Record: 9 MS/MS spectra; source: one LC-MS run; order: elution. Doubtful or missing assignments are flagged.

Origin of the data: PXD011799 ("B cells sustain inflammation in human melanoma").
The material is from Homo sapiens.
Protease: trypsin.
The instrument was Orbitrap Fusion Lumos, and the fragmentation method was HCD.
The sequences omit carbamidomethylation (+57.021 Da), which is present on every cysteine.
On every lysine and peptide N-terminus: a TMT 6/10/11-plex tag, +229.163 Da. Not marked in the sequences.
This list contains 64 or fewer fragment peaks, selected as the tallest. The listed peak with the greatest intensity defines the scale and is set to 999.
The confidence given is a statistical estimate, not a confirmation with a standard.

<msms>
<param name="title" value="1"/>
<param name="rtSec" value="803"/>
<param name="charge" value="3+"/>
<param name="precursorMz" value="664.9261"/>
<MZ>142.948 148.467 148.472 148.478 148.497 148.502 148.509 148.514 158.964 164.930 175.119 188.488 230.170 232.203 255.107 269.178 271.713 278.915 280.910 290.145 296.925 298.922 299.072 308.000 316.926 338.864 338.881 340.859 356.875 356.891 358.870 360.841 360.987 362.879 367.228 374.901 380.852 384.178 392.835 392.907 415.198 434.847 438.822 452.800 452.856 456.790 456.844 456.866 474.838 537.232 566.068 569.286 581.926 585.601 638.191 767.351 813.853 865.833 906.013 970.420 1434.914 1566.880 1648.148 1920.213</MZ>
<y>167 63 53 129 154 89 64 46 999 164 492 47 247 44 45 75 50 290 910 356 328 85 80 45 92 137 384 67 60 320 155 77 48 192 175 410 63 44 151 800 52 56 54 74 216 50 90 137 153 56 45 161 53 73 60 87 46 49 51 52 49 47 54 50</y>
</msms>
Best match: HSDT[Phospho]DS[Phospho]DRREDDR
Estimated probability: 55%
Identified fragments: y1 (175.119) | y2 (290.145) | whole tag (230.170) | b1 (367.228) | b3 (569.286) | b5-H3PO4 (767.351) | y6-NH3^2 (415.198) | b5-H3PO4^2 (384.178)

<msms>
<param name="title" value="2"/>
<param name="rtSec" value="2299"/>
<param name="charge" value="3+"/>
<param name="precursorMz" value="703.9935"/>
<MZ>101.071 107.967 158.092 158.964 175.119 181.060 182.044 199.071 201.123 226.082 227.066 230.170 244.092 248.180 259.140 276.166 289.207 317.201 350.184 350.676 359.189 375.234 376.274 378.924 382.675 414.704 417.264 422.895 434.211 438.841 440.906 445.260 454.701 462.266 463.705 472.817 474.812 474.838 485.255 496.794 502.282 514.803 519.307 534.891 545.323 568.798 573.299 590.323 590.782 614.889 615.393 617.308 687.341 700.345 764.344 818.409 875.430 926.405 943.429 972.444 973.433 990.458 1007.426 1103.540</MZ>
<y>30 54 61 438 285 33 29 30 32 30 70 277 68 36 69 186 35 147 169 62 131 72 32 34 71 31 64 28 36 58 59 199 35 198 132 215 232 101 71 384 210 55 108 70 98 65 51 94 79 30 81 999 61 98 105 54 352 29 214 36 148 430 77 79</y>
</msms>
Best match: SQGDM[Oxidation]QDLNGNNQSVTR via the M+1 peak
Estimated probability: 90%
Identified fragments: b4 (617.308) | y8 (875.430) | y1 (175.119) | whole tag (230.170) | b7-CH4SO (943.429) | b3 (502.282) | b2 (445.260) | y4 (462.266) | y2 (276.166) | b1 (317.201) | b5 (764.344) | b5-CH4SO (700.345) | y5 (590.323) | b7 (1007.426) | y3 (375.234) | b3-NH3 (485.255) | y2-NH3 (259.140) | internal QD (244.092) | a2 (417.264) | y6-NH3 (687.341) | y1-NH3 (158.092) | y7 (818.409) | y5-NH3 (573.299) | y9-NH3 (972.444) | a1 (289.207) | internal VT (201.123) | immonium Q (101.071)

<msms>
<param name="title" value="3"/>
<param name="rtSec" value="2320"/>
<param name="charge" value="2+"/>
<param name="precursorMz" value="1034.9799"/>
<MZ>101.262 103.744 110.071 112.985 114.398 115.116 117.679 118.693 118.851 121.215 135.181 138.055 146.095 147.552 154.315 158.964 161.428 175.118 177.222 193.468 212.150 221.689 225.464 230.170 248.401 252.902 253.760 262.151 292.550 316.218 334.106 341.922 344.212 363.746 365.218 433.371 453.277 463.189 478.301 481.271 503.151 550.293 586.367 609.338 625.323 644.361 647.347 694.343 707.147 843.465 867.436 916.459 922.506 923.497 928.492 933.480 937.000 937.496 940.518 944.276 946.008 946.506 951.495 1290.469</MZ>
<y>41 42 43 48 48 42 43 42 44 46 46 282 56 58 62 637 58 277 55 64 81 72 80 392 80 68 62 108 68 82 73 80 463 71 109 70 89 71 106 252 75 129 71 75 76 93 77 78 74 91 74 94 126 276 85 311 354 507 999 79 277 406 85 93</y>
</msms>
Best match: NHSGS[Phospho]RT[Phospho]PPVALNSSR
Estimated probability: 70%
Other candidates: NHS[Phospho]GSRT[Phospho]PPVALNSSR - 30%
Identified fragments (top candidate): y9 (940.518) | b1 (344.212) | whole tag (230.170) | y1 (175.118) | y9-NH3 (923.497) | b2 (481.271) | b3-H2O (550.293) | y9-H2O (922.506) | internal PPVA (365.218) | y2 (262.151) | internal PPVAL (478.301) | y8 (843.465) | a2 (453.277) | a1 (316.218) | b5-H3PO4 (694.343) | y6 (647.347) | b4 (625.323) | immonium H (110.071)

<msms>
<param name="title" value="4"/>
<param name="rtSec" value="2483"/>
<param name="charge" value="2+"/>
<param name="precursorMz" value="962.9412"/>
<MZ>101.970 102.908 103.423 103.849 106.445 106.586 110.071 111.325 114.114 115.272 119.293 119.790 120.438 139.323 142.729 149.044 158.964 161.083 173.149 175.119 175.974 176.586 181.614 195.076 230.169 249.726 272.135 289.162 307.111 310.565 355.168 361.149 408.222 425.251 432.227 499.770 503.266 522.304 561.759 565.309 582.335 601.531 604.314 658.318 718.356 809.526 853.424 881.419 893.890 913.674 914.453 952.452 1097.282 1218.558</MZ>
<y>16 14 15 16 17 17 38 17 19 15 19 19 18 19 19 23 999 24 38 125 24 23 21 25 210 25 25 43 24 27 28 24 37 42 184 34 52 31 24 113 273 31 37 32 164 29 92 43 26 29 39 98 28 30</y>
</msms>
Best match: SDATNYASHS[Phospho]PPVNR
Estimated probability: 75%
Other candidates: SDATNYAS[Phospho]HSPPVNR - 25%
Identified fragments (top candidate): y5 (582.335) | whole tag (230.169) | b2 (432.227) | b5 (718.356) | y1 (175.119) | y5-NH3 (565.309) | b7 (952.452) | a6 (853.424) | b3 (503.266) | b6 (881.419) | y2 (289.162) | immonium H (110.071) | b4 (604.314) | internal PPVN (408.222) | y2-NH3 (272.135)

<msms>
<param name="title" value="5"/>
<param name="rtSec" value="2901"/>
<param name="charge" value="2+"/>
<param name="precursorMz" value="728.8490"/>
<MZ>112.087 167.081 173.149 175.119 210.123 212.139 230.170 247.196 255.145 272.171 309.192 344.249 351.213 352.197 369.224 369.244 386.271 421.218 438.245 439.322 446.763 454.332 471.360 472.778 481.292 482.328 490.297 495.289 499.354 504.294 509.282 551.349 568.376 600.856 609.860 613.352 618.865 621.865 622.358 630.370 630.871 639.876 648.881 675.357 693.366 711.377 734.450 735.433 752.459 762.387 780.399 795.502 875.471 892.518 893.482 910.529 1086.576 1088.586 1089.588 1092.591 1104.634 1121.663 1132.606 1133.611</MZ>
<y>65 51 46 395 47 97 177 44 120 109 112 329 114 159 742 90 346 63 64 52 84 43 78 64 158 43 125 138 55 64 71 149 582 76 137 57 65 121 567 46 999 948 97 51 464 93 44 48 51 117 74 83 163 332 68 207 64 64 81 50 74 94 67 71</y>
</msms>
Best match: RLS[Phospho]PSAS[Phospho]PPR
Estimated probability: 95%
Identified fragments: y3 (369.224) | b3-H3PO4 (568.376) | y7-H3PO4 (693.366) | y1 (175.119) | b1 (386.271) | whole tag (230.170) | y3-NH3 (352.197) | y2-NH3 (255.145) | y3-H2O (351.213) | y2 (272.171) | a2 (471.360) | y5-H3PO4 (509.282) | immonium R-NH3 (112.087) | y4-H3PO4 (438.245) | b2 (499.354) | b5-H3PO4 (752.459) | b2-NH3 (482.328)

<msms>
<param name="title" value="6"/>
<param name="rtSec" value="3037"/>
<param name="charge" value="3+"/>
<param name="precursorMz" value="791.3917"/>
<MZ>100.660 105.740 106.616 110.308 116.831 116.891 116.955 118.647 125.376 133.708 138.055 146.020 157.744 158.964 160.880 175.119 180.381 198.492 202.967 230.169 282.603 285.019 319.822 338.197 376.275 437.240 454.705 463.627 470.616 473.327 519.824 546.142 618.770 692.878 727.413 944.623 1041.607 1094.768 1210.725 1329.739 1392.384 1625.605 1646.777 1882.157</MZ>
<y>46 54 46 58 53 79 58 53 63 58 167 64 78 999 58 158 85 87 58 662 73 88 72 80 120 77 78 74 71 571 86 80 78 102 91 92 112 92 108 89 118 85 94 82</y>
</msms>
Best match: unidentified

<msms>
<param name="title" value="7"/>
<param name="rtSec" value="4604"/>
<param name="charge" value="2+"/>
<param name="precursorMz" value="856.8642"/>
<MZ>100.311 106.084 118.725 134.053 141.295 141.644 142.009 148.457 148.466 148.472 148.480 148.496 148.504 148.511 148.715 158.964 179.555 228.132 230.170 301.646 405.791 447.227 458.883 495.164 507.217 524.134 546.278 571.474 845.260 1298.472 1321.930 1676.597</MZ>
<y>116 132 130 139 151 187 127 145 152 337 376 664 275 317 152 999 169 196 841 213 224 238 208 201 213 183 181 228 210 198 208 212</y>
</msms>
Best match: unassigned

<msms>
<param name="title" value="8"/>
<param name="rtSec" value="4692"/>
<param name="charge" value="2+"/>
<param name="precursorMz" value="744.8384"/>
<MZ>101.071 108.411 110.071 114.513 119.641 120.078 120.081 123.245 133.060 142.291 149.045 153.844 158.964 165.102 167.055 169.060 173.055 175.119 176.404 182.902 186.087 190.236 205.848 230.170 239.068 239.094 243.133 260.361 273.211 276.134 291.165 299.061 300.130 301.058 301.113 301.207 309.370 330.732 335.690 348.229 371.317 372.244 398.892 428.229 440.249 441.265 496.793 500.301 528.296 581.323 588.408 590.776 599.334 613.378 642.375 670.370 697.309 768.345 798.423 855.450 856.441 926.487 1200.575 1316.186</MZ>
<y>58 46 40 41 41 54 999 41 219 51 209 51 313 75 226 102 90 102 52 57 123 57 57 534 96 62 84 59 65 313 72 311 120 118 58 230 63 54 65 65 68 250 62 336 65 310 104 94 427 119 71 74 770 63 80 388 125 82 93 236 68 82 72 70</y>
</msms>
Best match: AAS[Phospho]SAAQGAFQGN
Estimated probability: 90%
Other candidates: AASS[Phospho]AAQGAFQGN - 10%
Identified fragments (top candidate): immonium F (120.081) | b5-H3PO4 (599.334) | whole tag (230.170) | b4-H3PO4 (528.296) | b6-H3PO4 (670.370) | internal FQ (276.134) | b3-H3PO4 (441.265) | b2 (372.244) | b8-H3PO4 (855.450) | b1 (301.207) | y1 (133.060) | b5 (697.309) | internal QG (186.087) | y3-H2O (300.130) | b7-H3PO4 (798.423) | y2-NH3 (173.055) | b9-H3PO4 (926.487) | b6 (768.345) | a1 (273.211) | immonium Q (101.071) | y3-NH3 (301.113)

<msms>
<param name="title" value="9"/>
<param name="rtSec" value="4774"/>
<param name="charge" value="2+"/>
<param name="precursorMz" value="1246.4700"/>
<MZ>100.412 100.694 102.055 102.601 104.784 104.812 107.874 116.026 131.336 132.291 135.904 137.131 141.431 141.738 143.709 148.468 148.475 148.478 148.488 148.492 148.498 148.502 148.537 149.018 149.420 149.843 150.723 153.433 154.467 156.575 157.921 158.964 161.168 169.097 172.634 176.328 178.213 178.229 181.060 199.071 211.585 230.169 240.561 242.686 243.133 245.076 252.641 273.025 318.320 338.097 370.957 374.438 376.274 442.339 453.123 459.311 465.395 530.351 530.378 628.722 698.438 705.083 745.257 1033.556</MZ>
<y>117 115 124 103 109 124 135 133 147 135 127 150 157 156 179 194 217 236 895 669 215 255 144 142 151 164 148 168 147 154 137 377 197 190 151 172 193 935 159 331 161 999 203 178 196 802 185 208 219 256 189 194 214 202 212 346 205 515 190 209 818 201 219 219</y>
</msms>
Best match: no confident match